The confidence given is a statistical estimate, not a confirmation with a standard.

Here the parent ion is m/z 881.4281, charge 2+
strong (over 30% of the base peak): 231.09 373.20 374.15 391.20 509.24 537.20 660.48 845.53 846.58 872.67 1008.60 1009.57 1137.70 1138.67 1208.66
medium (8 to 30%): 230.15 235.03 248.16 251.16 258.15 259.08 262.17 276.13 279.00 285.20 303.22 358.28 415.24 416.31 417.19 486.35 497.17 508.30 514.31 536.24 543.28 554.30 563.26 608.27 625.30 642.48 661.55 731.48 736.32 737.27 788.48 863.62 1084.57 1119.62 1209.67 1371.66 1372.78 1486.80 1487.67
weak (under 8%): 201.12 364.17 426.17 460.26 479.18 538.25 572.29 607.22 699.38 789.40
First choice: QFDYAEYGGAPFLGVK
Confidence: 99%
Elemental formula: C84H116N18O24
Calculated monoisotopic mass: 1760.8410 Da
Intensity explained: 81%
Bonds covered: 12 of 15
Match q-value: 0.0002
Fragment assignments: 248.16 -> a2; 258.15 -> b2-18; 259.08 -> b2-17; 276.13 -> b2; 285.20 -> y3-18; 303.22 -> y3; 373.20 -> b3-18; 374.15 -> b3-17; 391.20 -> b3; 416.31 -> y4; 417.19 -> y4 M+1; 536.24 -> b4-18; 537.20 -> b4-17; 538.25 -> b4-17 M+1; 554.30 -> b4; 563.26 -> y5; 607.22 -> b5-18; 608.27 -> b5-17; 625.30 -> b5; 642.48 -> y6-18; 660.48 -> y6; 661.55 -> y6 M+1; 731.48 -> y7; 736.32 -> b6-18; 788.48 -> y8; 789.40 -> y8 M+1; 845.53 -> y9; 846.58 -> y9 M+1; 872.67 -> precursor-18^2; 1008.60 -> y10; 1009.57 -> y10 M+1; 1084.57 -> b10-18; 1119.62 -> y11-18; 1137.70 -> y11; 1138.67 -> y11 M+1; 1208.66 -> y12; 1209.67 -> y12 M+1; 1371.66 -> y13; 1372.78 -> y13 M+1; 1486.80 -> y14; 1487.67 -> y14 M+1

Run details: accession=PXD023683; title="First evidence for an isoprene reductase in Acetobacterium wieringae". Recorded for this sample: organism: enrichment culture (Acetobacterium wieringae and Comamonas sp.); material: cells; medium: H2/bicarbonate minimal medium; treatment: isoprene; time: 10 days. The proteins had been digested by trypsin. Instrument: Orbitrap Fusion Lumos (fragmentation by HCD). Fragments were measured at unit resolution, so match them within 0.5 m/z.